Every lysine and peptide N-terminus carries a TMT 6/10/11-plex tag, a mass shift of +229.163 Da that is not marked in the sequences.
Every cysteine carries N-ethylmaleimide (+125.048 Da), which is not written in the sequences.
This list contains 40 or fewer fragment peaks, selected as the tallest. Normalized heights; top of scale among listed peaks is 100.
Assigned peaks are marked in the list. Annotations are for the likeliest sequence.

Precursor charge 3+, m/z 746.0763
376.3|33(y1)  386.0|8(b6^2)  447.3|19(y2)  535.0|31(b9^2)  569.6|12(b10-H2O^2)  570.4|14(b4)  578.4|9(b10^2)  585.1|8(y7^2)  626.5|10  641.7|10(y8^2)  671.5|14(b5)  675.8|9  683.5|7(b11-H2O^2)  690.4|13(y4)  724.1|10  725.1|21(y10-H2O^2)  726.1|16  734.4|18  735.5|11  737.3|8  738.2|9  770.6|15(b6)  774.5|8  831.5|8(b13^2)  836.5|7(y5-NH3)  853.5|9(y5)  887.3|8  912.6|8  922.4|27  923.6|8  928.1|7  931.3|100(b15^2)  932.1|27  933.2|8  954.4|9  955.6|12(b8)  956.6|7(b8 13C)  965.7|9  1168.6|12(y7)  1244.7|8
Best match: GALVTVGQLSCYDQAK [99%]
Modifications: only the fixed ones
Molecular formula: C93[13C]8H164N22[15N]2O30S
Precursor error: +4.3 ppm
Explained intensity: 63%
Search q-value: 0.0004
Protein: Mitochondrial dicarboxylate carrier (Slc25a10, Q9QZD8)
Organism: Mus musculus
Order taken from the database: G1-V4, G7-Q8

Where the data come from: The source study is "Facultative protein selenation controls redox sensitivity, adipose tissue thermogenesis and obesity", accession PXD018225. Sample organism: Mus musculus. Proteolysis was carried out with trypsin. Acquisition: CID on LTQ Orbitrap Velos. Expect fragment mass errors of up to 0.5 m/z.